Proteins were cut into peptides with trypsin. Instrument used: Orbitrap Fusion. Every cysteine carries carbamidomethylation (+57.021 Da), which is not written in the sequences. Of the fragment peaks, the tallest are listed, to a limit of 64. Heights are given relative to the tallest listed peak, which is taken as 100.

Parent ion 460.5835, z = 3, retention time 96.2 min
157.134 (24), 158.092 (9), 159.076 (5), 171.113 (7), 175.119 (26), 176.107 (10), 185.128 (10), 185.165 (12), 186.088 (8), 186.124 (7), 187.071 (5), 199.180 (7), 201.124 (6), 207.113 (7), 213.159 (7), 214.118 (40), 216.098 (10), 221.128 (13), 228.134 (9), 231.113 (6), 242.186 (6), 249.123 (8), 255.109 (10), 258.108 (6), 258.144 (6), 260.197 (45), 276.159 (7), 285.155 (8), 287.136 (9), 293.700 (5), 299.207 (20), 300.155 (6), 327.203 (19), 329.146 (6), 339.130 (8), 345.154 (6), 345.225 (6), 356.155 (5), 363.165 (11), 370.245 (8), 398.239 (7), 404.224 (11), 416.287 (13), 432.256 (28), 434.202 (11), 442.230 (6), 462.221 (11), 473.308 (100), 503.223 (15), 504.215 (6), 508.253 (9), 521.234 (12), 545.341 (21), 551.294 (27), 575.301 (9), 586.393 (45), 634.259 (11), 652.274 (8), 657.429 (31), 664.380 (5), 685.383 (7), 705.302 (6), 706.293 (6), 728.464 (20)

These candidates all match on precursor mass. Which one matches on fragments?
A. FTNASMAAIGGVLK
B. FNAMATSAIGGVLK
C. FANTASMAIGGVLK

Best fit: A
The b and y ion matches total 12 for A, 6 for B and 7 for C.

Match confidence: almost certain, 99%
Ion assignments:
ion	m/z
internal AI-CO	157.134
internal NA-CO	158.092
internal AS	159.076
internal IG	171.113
internal AI	185.128
internal VL-CO	185.165
internal NA	186.088
internal VL	213.159
internal GGV	214.118
internal TN	216.098
a(2)	221.128
internal IGG	228.134
b(2)-H2O	231.113
y(2)-H2O	242.186
b(2)	249.123
y(2)	260.197
internal TNA	287.136
y(6)^2+	293.700
internal IGGV	327.203
b(3)-H2O	345.154
b(3)	363.165
y(4)	416.287
b(4)	434.202
y(5)	473.308
b(5)-H2O	503.223
b(5)	521.234
y(6)	586.393
b(6)-H2O	634.259
b(6)	652.274
y(7)	657.429
b(7)-H2O	705.302
y(8)	728.464